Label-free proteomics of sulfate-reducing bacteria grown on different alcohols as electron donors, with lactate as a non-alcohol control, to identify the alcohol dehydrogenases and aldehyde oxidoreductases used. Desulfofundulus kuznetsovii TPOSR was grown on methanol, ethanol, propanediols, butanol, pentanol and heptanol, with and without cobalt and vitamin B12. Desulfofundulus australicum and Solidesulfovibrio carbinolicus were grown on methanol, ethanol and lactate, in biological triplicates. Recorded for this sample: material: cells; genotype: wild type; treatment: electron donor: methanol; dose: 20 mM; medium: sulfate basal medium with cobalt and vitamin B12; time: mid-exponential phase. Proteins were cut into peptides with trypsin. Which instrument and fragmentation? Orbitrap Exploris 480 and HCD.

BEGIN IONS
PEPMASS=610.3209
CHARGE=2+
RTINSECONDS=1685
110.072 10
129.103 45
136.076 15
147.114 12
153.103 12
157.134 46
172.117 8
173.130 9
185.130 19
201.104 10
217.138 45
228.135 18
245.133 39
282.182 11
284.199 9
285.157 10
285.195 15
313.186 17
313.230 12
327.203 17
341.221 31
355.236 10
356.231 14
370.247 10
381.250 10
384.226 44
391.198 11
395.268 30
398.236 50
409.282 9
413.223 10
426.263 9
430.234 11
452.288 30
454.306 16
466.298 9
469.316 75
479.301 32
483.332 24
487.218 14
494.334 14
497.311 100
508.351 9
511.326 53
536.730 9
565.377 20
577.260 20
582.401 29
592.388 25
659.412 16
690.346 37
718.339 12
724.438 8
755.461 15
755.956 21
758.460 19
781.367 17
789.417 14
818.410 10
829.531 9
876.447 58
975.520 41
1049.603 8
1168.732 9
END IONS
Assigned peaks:
- y3, 391.20
- y5, 577.26
- y6, 690.35
- y7, 789.42
- y8, 876.45
- y9, 975.52
- b2, 245.13
- b4-18, 413.22
- a2, 217.14
Best hit: MLVSVIADSER 90%
Calculated monoisotopic mass: 1218.6278 Da | Mass error: -0.5 ppm | Cleavages seen: 6 of 10 | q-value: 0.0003 | Protein match: Dynamin family protein (C3Y92_19490, A0A4P6HRD0) | Residues: 452-462 | Order taken from the database: M1-L2, A7-D8, S9-R11